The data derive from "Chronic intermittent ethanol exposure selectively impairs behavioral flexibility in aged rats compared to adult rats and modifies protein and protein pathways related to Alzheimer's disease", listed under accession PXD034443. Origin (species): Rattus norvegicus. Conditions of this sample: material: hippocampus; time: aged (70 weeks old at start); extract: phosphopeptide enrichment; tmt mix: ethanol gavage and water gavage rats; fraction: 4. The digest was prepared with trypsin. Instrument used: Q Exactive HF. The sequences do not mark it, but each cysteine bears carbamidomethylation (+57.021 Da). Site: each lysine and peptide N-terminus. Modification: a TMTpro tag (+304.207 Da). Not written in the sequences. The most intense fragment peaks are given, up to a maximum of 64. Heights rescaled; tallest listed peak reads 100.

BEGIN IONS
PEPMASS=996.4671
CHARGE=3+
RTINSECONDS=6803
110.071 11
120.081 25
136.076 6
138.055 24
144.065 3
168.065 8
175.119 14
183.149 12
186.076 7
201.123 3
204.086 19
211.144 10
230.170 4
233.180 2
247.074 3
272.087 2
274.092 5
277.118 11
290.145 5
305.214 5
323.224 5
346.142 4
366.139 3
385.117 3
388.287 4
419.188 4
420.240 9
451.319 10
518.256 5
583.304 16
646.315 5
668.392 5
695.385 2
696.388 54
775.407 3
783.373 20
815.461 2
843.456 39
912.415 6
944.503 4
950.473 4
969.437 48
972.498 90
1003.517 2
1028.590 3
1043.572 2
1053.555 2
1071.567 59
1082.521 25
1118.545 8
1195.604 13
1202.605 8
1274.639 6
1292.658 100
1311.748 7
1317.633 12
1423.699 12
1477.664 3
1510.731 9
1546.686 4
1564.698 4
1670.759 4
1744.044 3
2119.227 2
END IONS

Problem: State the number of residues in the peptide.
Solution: A total of 22 residues.

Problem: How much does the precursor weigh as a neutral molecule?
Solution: The m/z less the proton mass (1.00728), all multiplied by 3, is 2986.379 Da.

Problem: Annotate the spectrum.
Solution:
110.071 immonium H
120.081 immonium F
136.076 immonium Y
175.119 y1
183.149 int. PL-28
211.144 int. PL
247.074 int. MD
277.118 int. FE
290.145 y2
305.214 whole tag
346.142 int. VMD
419.188 y3
420.240 b1
518.256 y4
583.304 b2
646.315 y5
668.392 a3
696.388 b3
783.373 y6
815.461 a4
843.456 b4
912.415 y7
944.503 a5
969.437 y8
972.498 b5
1043.572 a6
1053.555 b6-18
1071.567 b6
1082.521 y9
1195.604 y10
1202.605 b7
1274.639 y11-18
1292.658 y11
1317.633 b8
1423.699 y12
1477.664 b9
1510.731 y13
1546.686 b10-18
1564.698 b10
1670.759 y14

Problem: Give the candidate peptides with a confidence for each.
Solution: {"DYIFEVMDCSMPLIGEHQVEDR": "almost certain"}